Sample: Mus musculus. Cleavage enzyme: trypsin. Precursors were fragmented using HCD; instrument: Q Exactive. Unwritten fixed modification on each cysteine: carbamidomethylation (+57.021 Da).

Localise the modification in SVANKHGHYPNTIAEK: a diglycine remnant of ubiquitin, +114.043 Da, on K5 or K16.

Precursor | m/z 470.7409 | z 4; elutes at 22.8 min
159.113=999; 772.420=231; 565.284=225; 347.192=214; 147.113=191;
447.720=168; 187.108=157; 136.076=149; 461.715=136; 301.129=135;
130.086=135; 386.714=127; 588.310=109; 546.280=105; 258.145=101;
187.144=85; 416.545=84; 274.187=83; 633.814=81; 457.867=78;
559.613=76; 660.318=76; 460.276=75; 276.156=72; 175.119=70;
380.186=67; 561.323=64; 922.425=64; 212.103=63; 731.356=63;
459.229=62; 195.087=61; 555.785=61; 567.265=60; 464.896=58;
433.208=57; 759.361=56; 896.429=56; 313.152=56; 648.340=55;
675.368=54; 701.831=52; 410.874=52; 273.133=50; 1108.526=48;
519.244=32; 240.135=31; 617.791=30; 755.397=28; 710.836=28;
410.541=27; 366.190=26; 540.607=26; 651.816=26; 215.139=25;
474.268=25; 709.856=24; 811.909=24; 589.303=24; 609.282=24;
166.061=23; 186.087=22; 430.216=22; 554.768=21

K5 is the modified position, so the peptide reads SVANK(gg)HGHYPNTIAEK. What is seen for y1+ at 147.113, y3+ at 347.192 and y7+ at 772.420 fits K5 and does not fit K16.

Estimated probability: 99%
Assigned peaks:
130.086,y1-NH3+
136.076,Y immonium
147.113,y1+
159.113,a2+
186.087,int AN
187.108,b2+
187.144,int TI-CO
195.087,int HG
212.103,int PN
215.139,int TI
240.135,b3-H2O+
258.145,b3+
273.133,int HY-CO
276.156,y2+
301.129,int HY
313.152,int PNT
347.192,y3+
386.714,y7++
460.276,y4+
554.768,b9++
561.323,y5+
565.284,y10++
633.814,y11++
660.318,b11++
675.368,y6+
701.831,b12-H2O++
710.836,b12++
755.397,y7-NH3+
772.420,y7+
811.909,y13++
1108.526,b9+